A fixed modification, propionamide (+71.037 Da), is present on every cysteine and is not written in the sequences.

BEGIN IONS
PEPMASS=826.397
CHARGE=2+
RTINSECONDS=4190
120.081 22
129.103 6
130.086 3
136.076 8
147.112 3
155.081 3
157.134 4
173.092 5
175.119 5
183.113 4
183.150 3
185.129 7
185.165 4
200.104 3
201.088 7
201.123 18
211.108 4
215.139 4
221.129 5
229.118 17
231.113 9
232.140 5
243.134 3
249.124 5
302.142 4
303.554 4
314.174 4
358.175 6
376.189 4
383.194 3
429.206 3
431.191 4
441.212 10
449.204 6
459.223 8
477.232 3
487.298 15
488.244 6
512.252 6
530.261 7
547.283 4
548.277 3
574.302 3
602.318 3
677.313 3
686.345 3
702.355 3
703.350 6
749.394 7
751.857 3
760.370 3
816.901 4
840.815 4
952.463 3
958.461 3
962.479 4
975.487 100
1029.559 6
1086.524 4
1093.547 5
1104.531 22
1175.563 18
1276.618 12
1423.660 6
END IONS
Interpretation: EVFTAEPEFDAALGR, 90%
Calculated monoisotopic mass: 1650.7890 Da | Source protein: Nucleoporin 210 (NUP210, F1MPW7) | Species: Bos taurus | Stretches of unproven order: E1-V2, P7-E8, A11-L13
Marked peaks: 120.081 (immonium F), 155.081 (internal TA-H2O), 157.134 (internal AL-CO), 173.092 (internal TA), 175.119 (y1), 185.129 (internal AL), 201.088 (internal AE), 201.123 (a2), 211.108 (b2-H2O), 221.129 (internal FT-CO), 229.118 (b2), 231.113 (internal FT-H2O), 232.140 (y2), 249.124 (internal FT), 358.175 (b3-H2O), 376.189 (b3), 449.204 (internal FTAE), 459.223 (b4-H2O), 477.232 (b4), 487.298 (y5), 488.244 (y9^2), 530.261 (b5-H2O), 548.277 (b5), 602.318 (y6), 677.313 (b6), 703.350 (y13-H2O^2), 749.394 (y7), 958.461 (y9-NH3), 975.487 (y9), 1086.524 (y10-H2O), 1104.531 (y10), 1175.563 (y11), 1276.618 (y12), 1423.660 (y13)

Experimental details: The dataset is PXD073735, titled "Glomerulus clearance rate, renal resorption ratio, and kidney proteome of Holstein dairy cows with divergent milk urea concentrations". Sample from Bos taurus. Sample details: strain: German Holstein; material: kidney cortex and medulla; medium: total mixed ration, 15% crude protein. The peptides come from proteins digested with trypsin. MS/MS acquired on Q Exactive HF.